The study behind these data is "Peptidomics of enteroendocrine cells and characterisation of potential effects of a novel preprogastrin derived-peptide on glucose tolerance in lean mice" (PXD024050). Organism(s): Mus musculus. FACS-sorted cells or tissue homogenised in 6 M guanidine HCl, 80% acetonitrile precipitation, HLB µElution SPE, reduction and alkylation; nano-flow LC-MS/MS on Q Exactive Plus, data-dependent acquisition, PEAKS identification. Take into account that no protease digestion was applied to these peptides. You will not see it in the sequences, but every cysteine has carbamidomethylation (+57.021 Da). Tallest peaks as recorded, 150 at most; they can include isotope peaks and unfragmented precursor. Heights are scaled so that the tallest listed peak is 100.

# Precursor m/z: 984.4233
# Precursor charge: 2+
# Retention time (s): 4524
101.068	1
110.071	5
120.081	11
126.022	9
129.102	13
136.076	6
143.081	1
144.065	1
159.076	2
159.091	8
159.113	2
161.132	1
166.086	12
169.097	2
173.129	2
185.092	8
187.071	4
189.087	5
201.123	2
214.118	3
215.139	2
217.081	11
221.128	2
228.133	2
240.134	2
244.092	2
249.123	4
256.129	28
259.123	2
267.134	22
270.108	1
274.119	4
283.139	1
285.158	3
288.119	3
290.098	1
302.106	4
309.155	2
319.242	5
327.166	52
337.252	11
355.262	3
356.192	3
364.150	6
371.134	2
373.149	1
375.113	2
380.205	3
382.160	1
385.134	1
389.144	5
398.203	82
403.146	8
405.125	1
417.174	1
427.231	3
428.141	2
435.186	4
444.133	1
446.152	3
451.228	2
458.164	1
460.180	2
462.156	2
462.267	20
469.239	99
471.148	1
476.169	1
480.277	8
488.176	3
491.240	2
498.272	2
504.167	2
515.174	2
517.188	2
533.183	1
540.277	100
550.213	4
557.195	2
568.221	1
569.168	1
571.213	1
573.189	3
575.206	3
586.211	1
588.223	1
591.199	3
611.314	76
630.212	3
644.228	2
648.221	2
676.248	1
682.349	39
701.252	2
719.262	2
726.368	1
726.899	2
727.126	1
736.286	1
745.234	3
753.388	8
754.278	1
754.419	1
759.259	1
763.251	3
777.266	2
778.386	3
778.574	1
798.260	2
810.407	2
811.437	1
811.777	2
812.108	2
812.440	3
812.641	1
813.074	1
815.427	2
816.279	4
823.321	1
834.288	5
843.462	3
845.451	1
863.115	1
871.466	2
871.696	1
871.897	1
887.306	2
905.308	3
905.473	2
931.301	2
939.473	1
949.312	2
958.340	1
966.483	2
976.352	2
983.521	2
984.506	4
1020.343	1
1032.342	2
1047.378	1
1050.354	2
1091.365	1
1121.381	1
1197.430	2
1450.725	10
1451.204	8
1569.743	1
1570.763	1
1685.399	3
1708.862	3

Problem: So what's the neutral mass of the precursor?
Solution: 1966.832 Da, which is the difference m/z − 1.00728 multiplied by 2.

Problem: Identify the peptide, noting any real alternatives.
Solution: (+42.01)-AAAAAAAAAAGDSDSWDADTF, probability 0.90

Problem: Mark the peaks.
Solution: y1 166.086 | y2 267.134 | y3 382.160 | y5 568.221 | b2 185.092 | b3 256.129 | b4 327.166 | b5 398.203 | b6 469.239 | b7 540.277 | b8 611.314 | b9 682.349 | b10 753.388 | b11 810.407 | y2-H2O 249.123 | y3-H2O 364.150 | y4-H2O 435.186 | y5-H2O 550.213 | y6-H2O 736.286 | y7-H2O 823.321 | y11-H2O 1197.430 | b4-H2O 309.155 | b6-H2O 451.228 | a3 228.133 | int AA 143.081 | int DA-CO 159.076 | int DA 187.071 | int DT-CO 189.087 | int AAA 214.118 | int DT 217.081 | int AGD 244.092 | int ADT-H2O 270.108 | int SW 274.119 | int ADT 288.119 | int SDS 290.098 | int DSW-H2O 371.134 | int WDA 373.149 | int GDSD 375.113 | int DSW 389.144 | int DADT 403.146 | int DSDS 405.125 | int SWDA 460.180 | int WDAD 488.176 | Imm-F 120.081 | Imm-W 159.091

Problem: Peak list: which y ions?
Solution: y1, y2, y3 and y5.

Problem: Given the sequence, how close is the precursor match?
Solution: Taking 984.4163 as the calculated m/z, the error equals +7.1 ppm.

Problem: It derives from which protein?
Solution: Eukaryotic translation initiation factor 3 subunit J-A (Eif3j1, Q3UGC7), residues 2 to 22 (shared; other genes: 1).